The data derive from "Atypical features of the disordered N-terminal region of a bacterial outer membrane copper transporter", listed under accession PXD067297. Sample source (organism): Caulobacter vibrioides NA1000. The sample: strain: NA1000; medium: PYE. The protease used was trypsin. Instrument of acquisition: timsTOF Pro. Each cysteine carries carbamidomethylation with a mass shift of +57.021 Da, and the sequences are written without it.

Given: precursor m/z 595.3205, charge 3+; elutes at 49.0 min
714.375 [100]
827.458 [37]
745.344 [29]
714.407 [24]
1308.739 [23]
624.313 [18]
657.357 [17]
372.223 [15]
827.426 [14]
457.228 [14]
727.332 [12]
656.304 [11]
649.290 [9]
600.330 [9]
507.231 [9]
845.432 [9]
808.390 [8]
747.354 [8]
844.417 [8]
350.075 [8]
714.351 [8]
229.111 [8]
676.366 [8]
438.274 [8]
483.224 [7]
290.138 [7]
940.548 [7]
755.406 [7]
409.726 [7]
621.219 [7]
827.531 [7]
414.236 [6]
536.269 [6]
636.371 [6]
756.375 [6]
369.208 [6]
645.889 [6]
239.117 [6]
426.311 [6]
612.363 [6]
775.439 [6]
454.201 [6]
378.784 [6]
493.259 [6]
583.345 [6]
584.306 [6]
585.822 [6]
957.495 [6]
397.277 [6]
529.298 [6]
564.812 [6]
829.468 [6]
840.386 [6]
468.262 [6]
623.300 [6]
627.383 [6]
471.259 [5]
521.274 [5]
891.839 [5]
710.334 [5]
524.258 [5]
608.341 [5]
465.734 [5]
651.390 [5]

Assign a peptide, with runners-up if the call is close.
TTSWPTAVLIGGVEQPK - confident, 99%

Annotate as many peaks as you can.
714.375 is y7+ | 827.458 is y8+ | 745.344 is b7+ | 1308.739 is y13+ | 657.357 is y6+ | 372.223 is y3+ | 727.332 is b7-H2O+ | 656.304 is b6-H2O+ | 600.330 is y5+ | 844.417 is b8+ | 290.138 is b3+ | 940.548 is y9+ | 414.236 is y8++ | 957.495 is b9+ | 397.277 is int(AVLI)

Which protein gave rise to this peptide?
Imidazolonepropionase related amidohydrolase (CCNA_02051, A0A0H3C8U8), residues 410 to 426.

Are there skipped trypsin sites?
No.

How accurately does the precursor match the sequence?
Computed m/z 595.3245, giving -6.7 ppm error.

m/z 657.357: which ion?
The signal at m/z 657.357 is annotated y6+: the last 6 residues (GVEQPK), charge 1+.